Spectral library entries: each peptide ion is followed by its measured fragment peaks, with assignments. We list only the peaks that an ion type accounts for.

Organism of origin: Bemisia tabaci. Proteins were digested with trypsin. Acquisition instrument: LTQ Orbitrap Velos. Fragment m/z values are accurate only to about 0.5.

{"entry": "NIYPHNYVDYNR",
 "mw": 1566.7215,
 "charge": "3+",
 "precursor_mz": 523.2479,
 "mz": [200.19, 228.16, 452.17, 540.82, 567.22, 589.40, 666.26, 670.94],
 "intensity": [7.17, 4.43, 1.90, 12.66, 3.32, 16.60, 1.23, 100.00],
 "annotation": ["a2", "b2", "y3", "y8++", "y4", "y9++", "y5", "y10++"]}
Posterior probability: 99%

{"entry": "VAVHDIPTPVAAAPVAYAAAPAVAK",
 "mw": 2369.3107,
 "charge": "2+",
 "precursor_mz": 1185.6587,
 "mz": [522.12, 523.19, 556.32, 635.36, 636.40, 698.42, 932.43, 1029.47, 1030.49, 1051.14, 1100.41, 1128.52, 1129.63, 1171.52, 1199.57, 1242.60, 1243.58, 1270.59, 1271.62, 1438.70, 1537.70, 1538.80, 1735.71, 1736.75, 1743.77, 1744.80, 1814.79, 1885.78, 1886.73, 1963.92],
 "intensity": [10.86, 3.23, 2.93, 46.44, 10.25, 3.16, 6.13, 7.79, 3.82, 20.07, 12.24, 11.38, 7.46, 4.33, 7.36, 10.97, 5.77, 12.05, 3.53, 3.45, 15.31, 18.19, 98.24, 100.00, 5.20, 3.85, 4.02, 22.02, 13.83, 5.11],
 "annotation": ["b5", "b5 iso1", "y6", "b6", "b6 iso1", "y8", "y10", "b10", "b10 iso1", "y22++", "b11", "y12", "y12 iso1", "b12", "y13", "b13", "b13 iso1", "y14", "y14 iso1", "b15", "y17", "y17 iso1", "y19", "y19 iso1", "b18", "b18 iso1", "b19", "b20", "b20 iso1", "y21"]}
Posterior probability: 99%

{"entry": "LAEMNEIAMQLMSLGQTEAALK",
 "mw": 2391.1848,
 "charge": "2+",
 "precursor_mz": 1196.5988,
 "mz": [632.37, 801.41, 817.39, 855.29, 872.40, 930.42, 986.32, 999.38, 1003.29, 1017.44, 1113.48, 1114.24, 1131.45, 1148.44, 1149.27, 1244.42, 1245.47, 1261.51, 1262.48, 1357.53, 1358.46, 1371.69, 1372.54, 1375.42, 1376.44, 1389.56, 1390.49, 1444.51, 1462.43, 1502.72, 1520.59, 1521.64, 1557.57, 1574.64, 1575.54, 1576.50, 1591.64, 1592.54, 1632.56, 1704.78, 1760.70, 1833.73, 1990.71, 1991.63],
 "intensity": [10.81, 10.46, 100.00, 10.21, 12.03, 23.69, 6.46, 12.48, 21.34, 86.67, 6.37, 7.34, 24.01, 62.40, 9.03, 30.64, 10.27, 47.27, 15.93, 8.82, 12.03, 6.09, 17.98, 45.73, 18.02, 45.48, 7.97, 12.82, 10.97, 6.29, 52.39, 7.35, 26.49, 7.83, 46.58, 7.51, 59.62, 10.41, 15.21, 12.71, 13.75, 9.48, 12.71, 6.11],
 "annotation": ["y6", "b7", "y8", "b8-NH3", "b8", "y9", "b9-NH3", "y10-H2O", "b9", "y10", "b10-H2O", "b10-NH3", "b10 or y11-NH3", "y11", "y11 iso1", "b11", "b11 iso1", "y12", "y12 iso1", "b12-H2O", "b12-NH3", "y13-H2O", "y13-NH3", "b12", "b12 iso1", "y13", "y13 iso1", "b13-H2O", "b13", "y14-H2O", "y14", "y14 iso1", "b14-H2O", "y15-NH3", "b14", "b14 iso1", "y15", "y15 iso1", "b15", "y16", "b16", "y17", "b18", "b18 iso1"]}
Posterior probability: 99%